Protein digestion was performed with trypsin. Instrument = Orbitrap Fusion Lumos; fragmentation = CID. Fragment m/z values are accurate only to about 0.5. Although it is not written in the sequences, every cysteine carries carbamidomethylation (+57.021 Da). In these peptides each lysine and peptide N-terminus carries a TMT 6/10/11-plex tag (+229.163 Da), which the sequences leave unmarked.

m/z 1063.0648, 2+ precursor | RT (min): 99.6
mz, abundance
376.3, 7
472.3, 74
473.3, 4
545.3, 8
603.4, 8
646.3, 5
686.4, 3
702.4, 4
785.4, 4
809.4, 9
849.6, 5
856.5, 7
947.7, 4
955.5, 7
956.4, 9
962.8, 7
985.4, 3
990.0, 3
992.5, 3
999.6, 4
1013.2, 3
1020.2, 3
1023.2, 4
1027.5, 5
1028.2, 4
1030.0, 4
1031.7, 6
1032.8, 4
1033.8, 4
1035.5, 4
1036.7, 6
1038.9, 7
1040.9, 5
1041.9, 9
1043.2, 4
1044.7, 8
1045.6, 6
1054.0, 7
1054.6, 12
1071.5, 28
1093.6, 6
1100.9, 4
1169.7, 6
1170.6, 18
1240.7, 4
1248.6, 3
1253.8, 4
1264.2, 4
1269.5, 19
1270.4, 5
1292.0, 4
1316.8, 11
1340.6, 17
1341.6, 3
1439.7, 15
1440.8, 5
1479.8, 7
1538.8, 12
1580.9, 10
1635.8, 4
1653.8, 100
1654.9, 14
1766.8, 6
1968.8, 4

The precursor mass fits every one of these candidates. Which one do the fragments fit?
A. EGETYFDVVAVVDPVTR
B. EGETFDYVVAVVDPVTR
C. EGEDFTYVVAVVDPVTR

Which one? A, EGETYFDVVAVVDPVTR.

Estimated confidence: 99%
Peak annotations:
472.3,y4
473.3,y4 isotope
545.3,b3
646.3,b4
686.4,y6
785.4,y7
809.4,b5
856.5,y8
955.5,y9
956.4,b6
1036.7,y10-H2O
1054.0,p-H2O++
1054.6,y10
1071.5,b7
1169.7,y11
1170.6,b8
1269.5,b9
1270.4,b9 isotope
1316.8,y12
1340.6,b10
1341.6,b10 isotope
1439.7,b11
1440.8,b11 isotope
1479.8,y13
1538.8,b12
1580.9,y14
1635.8,b13-H2O
1653.8,b13
1654.9,b13 isotope
1766.8,y16